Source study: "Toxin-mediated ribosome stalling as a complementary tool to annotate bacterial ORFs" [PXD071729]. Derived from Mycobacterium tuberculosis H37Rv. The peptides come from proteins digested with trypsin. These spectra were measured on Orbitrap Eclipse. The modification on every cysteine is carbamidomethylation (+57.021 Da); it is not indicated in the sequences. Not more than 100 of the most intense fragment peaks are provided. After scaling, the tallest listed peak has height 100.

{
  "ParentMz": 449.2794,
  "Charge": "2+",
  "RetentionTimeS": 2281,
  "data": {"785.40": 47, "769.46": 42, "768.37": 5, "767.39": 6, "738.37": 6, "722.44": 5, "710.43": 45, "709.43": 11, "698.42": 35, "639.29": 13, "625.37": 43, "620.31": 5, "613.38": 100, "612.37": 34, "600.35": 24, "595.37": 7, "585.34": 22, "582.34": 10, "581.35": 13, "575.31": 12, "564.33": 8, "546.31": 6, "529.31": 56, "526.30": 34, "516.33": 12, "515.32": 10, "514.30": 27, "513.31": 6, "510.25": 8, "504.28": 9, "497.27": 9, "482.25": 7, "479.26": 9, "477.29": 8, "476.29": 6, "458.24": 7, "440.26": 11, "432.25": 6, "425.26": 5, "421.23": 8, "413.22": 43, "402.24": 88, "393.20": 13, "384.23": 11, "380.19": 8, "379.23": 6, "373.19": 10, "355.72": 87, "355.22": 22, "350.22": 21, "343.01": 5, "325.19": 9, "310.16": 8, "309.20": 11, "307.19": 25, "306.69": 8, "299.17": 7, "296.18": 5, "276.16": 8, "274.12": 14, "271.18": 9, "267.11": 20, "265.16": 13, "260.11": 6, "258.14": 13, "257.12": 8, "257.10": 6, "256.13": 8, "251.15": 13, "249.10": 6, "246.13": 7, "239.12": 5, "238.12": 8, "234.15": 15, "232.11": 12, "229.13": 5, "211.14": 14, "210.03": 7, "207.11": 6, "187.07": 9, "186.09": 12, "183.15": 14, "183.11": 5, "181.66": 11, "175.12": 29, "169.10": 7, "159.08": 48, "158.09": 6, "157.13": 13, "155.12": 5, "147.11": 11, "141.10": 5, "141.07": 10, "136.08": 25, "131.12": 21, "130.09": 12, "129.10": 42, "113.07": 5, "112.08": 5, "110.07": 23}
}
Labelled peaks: y1+ = 175.12, y4+ = 514.30, y5+ = 585.34, y6+ = 698.42, y7+ = 769.46, y1-NH3+ = 158.09, y4-NH3+ = 497.27, b2-NH3+ = 183.11
Candidates:
1. KALAPLER (high, 90%)
Modified residues: none
Elemental formula: C40H72N12O11
Monoisotopic mass: 896.5444 Da
Share of listed intensity explained: 11%
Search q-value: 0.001
Protein match: Possible transcriptional regulatory protein (Probably MarR-family) (Rv0042c, P71699)
Location: 181-188
Protein's organism: Mycobacterium tuberculosis
Stretches of unproven order: P5-E7
Looks chimeric with: LCVLHEK, 2+, precursor 449.74. Ions: y1+ = 147.11, b2+ = 274.12, y2+ = 276.16, b3+ = 373.19, y3+ = 413.22, y4+ = 526.30, y5+ = 625.37, y6+ = 785.40